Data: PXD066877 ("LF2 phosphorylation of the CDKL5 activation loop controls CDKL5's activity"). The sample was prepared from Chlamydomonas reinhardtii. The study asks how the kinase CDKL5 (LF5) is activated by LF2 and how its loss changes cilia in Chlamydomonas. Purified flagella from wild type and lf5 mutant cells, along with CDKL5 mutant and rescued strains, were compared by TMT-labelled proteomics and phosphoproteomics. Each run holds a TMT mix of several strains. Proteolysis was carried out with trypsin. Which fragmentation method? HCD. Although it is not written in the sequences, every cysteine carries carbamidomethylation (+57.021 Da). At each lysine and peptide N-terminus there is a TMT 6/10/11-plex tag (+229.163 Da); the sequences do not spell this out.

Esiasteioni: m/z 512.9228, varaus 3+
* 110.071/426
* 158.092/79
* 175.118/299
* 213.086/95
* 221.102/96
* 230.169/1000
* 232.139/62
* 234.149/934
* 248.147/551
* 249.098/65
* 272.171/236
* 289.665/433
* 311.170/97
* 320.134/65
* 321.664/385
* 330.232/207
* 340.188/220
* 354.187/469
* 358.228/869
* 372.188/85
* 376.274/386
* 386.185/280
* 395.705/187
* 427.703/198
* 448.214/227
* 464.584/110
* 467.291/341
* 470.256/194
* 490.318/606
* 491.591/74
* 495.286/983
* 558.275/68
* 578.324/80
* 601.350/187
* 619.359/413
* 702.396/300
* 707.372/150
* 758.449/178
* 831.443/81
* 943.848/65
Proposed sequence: QHM(ox)EM(ox)ENK (near certain)
PTMs: oxidation on M3 and oxidation on M5; Formula: C57[13C]8H107N15[15N]2O21S2; Calculated mass: 1535.7478 Da; Precursor error: -0.8 ppm; Explained intensity: 61%; Bonds covered: 7 of 7; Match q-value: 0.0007; From protein: Intraflagellar transport protein 46 (IFT46, A2T2X4); Species: Chlamydomonas reinhardtii
Annotation: 110.071 = imm. H; 230.169 = tag ion; 248.147 = b2²⁺; 321.664 = b3²⁺; 330.232 = a1; 358.228 = b1; 376.274 = y1; 386.185 = b4²⁺; 467.291 = a2; 490.318 = y2; 491.591 = p-CH4SO³⁺; 495.286 = b2; 578.324 = b3-CH4SO; 601.350 = y3-H2O; 619.359 = y3; 702.396 = y4-CH4SO; 831.443 = y5-CH4SO